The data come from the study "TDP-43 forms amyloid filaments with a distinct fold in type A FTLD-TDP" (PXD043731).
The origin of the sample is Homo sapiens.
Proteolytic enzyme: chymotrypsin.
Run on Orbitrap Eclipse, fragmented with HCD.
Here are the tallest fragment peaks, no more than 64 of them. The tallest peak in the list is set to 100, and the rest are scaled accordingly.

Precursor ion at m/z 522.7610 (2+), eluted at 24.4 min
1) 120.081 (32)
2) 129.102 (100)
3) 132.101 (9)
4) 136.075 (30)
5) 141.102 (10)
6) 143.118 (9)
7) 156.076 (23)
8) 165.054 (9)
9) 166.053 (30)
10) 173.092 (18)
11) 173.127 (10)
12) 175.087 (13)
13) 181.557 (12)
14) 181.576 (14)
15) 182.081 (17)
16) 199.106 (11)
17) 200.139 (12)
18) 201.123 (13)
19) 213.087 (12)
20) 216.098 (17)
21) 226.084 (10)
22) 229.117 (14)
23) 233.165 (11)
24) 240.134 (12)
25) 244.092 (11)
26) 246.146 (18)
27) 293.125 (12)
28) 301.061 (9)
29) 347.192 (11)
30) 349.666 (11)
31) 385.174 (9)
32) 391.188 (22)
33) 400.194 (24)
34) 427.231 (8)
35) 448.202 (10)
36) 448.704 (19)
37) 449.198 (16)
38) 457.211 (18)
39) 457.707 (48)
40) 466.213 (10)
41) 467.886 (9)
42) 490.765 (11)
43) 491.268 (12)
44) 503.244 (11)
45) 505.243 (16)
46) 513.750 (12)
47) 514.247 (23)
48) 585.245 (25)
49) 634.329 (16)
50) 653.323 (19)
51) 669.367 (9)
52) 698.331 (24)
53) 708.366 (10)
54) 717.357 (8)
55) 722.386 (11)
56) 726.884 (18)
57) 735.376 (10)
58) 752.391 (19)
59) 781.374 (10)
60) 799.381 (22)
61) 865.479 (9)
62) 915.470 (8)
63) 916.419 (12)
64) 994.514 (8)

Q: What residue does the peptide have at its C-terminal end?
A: Leucine or isoleucine, symbol L/I.

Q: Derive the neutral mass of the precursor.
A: Mass (neutral) 1043.507 Da, computed as (m/z − 1.00728) × 2.

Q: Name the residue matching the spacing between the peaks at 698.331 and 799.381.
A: The peaks are 101.050 apart, matching threonine (T) with residue mass 101.048.

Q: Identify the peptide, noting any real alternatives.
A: KM(+15.99)GDHLTNL
How sure: very high

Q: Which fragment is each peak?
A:
132.101,y1
246.146,y2
347.192,y3
916.419,y8
585.245,b5
293.125,b5^2
698.331,b6
349.666,b6^2
799.381,b7
400.194,b7^2
457.211,b8^2
229.117,y2-17
634.329,b6-64
735.376,b7-64
781.374,b7-18
391.188,b7-18^2
448.202,b8-18^2
448.704,b8-17^2
490.765,prec-64^2
513.750,prec-18^2
514.247,prec-17^2
491.268,prec-64^2 isotope

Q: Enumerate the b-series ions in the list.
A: b5, b6, b7 and b8.

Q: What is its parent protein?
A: Ferritin light chain (FTL, P02792), residues 144 to 152.